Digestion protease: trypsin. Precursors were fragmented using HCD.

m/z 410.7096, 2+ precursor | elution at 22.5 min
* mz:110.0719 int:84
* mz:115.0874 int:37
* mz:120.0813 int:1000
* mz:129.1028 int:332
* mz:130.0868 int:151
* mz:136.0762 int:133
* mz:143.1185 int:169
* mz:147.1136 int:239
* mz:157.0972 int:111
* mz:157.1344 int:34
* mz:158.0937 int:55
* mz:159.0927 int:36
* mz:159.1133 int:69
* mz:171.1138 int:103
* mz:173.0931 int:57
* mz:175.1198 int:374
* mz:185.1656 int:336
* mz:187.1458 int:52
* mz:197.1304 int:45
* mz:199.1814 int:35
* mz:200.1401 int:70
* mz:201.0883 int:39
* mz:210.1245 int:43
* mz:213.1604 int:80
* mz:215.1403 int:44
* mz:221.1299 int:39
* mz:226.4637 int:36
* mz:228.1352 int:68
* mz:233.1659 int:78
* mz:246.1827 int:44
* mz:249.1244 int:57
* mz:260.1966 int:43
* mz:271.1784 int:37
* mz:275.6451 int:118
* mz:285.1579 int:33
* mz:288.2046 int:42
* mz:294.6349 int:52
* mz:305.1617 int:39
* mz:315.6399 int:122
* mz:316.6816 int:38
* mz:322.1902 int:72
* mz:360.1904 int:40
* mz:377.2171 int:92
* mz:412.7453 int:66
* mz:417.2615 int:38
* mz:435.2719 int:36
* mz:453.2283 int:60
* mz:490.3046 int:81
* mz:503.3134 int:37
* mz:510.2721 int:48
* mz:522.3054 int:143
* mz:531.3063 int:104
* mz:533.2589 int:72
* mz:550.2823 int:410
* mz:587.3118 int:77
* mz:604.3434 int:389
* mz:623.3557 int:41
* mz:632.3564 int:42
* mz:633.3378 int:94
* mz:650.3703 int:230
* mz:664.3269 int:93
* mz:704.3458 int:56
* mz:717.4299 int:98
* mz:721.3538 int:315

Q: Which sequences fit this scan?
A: VGNPMFR (99%)

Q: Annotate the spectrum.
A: imm. F 120.0813, a2 129.1028, b2 157.0972, y1-NH3 158.0937, y1 175.1198, y4 2+ 275.6451, y2-NH3 305.1617, y2 322.1902, y3 453.2283, y4-NH3 533.2589, y4 550.2823, y5 664.3269, y6 721.3538

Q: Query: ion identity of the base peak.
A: At m/z 120.0813 the ion is imm. F, which denotes the immonium ion of phenylalanine.

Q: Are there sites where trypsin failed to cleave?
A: No site was missed.